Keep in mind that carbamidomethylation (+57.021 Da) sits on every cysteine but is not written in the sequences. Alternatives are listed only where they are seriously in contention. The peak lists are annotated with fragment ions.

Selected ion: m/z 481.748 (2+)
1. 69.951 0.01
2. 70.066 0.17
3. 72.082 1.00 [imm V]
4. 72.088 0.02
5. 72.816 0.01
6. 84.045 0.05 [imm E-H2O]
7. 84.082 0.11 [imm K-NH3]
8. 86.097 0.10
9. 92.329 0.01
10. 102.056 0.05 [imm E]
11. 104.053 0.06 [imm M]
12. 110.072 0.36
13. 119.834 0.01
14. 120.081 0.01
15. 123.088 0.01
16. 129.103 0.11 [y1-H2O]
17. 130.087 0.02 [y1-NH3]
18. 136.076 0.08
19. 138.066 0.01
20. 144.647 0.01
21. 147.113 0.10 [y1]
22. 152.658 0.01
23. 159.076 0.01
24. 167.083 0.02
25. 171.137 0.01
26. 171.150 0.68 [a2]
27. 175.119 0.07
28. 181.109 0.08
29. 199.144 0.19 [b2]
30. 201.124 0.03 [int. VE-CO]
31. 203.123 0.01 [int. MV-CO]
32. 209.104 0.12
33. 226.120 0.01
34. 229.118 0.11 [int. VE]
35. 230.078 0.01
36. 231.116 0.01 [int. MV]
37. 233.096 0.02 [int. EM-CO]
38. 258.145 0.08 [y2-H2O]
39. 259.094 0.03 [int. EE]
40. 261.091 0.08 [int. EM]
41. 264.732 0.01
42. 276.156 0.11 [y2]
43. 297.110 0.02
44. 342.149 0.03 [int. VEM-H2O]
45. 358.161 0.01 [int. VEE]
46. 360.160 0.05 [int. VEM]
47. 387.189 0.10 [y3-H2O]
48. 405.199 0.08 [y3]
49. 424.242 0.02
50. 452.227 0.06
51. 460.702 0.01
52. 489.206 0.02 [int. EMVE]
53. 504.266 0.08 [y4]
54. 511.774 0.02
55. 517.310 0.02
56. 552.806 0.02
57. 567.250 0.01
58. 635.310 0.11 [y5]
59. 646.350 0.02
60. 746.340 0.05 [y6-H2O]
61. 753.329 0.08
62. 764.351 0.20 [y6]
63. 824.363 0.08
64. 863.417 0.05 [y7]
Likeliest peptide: VVEMVEEK (secure)
Molecular formula: C41H71N9O15S
Intensity explained: 70%
Backbone bonds with an ion: 7 of 7
Protein: La-related protein 1 (Larp1, Q6ZQ58)
Location: 441-448
Measured neutral mass: 961.481 Da
Residues whose order the peaks leave open: none

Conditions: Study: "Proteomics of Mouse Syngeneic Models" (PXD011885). Source species: Mus musculus. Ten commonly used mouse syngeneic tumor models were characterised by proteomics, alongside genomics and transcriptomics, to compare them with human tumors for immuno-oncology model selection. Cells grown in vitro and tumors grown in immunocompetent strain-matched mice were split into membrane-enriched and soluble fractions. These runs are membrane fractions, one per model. Conditions of this sample: strain: A20; tumor type: B cell lymphoma; extract: membrane-enriched fraction. Cleavage enzyme: trypsin. Mass spectrometer: Q Exactive. Fragmentation method: HCD.